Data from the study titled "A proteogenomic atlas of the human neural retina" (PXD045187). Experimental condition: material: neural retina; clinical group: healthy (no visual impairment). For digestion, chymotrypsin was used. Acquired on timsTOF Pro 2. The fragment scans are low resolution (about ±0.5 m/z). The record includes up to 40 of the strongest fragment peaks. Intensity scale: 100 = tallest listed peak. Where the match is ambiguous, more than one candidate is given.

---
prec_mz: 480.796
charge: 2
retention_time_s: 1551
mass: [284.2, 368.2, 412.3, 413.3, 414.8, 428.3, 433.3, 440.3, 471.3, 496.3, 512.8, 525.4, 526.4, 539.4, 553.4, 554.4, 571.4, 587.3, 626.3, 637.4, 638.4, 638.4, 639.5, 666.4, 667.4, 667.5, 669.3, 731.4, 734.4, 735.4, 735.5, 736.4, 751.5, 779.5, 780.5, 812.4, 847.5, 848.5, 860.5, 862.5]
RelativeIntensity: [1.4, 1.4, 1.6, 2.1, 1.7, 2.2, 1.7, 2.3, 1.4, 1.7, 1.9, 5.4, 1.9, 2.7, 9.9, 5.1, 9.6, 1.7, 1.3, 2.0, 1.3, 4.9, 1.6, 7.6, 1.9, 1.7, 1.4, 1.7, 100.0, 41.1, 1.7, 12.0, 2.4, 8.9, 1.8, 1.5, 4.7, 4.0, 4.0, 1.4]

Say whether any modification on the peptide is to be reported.
The answer is no.

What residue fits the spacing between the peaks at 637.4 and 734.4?
The gap equals 97.0 and corresponds to proline (P), which has a residue mass of 97.1.

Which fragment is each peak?
* 734.4 = y6
* 735.4 = y6 isotope
* 779.5 = b7
* 666.4 = b6
* 638.4 = a6
* 847.5 = y7
* 539.4 = a5
* 751.5 = a7
* 637.4 = y5
* 667.4 = b6 isotope
* 780.5 = b7 isotope

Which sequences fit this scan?
#1 IIPRSVLY | 99%

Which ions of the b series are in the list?
b6 and b7.